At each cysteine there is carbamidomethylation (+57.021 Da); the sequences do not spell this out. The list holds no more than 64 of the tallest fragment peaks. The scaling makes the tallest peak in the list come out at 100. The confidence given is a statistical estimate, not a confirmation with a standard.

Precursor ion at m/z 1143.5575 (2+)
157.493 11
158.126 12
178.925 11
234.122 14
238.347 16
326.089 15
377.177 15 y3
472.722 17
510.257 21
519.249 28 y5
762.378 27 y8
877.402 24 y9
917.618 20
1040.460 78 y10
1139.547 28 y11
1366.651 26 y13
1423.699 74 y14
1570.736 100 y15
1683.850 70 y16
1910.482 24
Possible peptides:
  STENGIIFGNIVYDVSGAASDR at M+1 90%
Formula: C98H153N27O36
Protein: Coatomer subunit beta (COPB1, P53618)
Taxon: Homo sapiens
Observed mass: 2285.100 Da (M+1 peak)
Residues the ladder does not order: S1-I6, N10-I11, V15-G17, S20-R22

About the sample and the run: Organism of origin: Homo sapiens. Sample conditions: run type: fraction series; strain: MHCC97H; material: cells; health: hepatocellular carcinoma; method: Q Exactive, data-dependent LC-MS/MS; fraction: fraction 7. The technique used to fragment the peptides was HCD.